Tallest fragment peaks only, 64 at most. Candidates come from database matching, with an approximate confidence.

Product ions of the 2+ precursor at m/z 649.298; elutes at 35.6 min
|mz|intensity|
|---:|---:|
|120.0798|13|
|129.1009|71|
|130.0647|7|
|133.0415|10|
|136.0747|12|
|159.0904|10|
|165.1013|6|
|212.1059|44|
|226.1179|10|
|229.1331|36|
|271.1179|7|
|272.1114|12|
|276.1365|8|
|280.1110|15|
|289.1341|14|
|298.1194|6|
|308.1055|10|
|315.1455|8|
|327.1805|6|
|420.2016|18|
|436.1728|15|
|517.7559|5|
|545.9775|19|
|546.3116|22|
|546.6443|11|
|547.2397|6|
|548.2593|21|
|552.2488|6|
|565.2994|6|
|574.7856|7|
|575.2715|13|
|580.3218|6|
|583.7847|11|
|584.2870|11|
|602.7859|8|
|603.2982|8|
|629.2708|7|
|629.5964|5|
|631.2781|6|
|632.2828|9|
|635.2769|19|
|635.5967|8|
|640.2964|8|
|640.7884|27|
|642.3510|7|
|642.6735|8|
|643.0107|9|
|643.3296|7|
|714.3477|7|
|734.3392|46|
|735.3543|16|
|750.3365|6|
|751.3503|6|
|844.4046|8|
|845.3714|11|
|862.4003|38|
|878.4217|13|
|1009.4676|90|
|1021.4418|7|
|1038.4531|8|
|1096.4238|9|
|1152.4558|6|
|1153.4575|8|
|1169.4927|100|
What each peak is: 120.08 (Imm-F), 133.04 (Imm-C(cam)), 159.09 (Imm-W), 271.12 (b2-18), 272.11 (b2-17), 276.14 (internal FQ), 280.11 (internal C[+57.0215]F-28), 289.13 (b2), 308.11 (internal C[+57.0215]F), 315.15 (internal QW), 420.20 (y3), 517.76 (b7^2), 547.24 (b4-17), 548.26 (y4), 640.30 (precursor-18^2), 640.79 (precursor-17^2), 734.34 (y5), 750.34 (b5), 845.37 (y6-17), 862.40 (y6), 1009.47 (y7), 1152.46 (y8-17), 1153.46 (y8-17 M+1), 1169.49 (y8)
Hits:
1. KC[+57.0215]FQWQRNM [very strong]
Modified residues: carbamidomethylation on C2
Backbone bonds with an ion: 7 of 8
Source protein: Lactotransferrin (LTF, P02788)
Protein's organism: Homo sapiens
Precursor neutral mass: 1296.581 Da

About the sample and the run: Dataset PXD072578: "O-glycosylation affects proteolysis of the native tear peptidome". Species sampled: Homo sapiens. A protease was not used on the sample before the peptides were measured. Fragment spectra were generated by HCD and measured on Orbitrap Eclipse.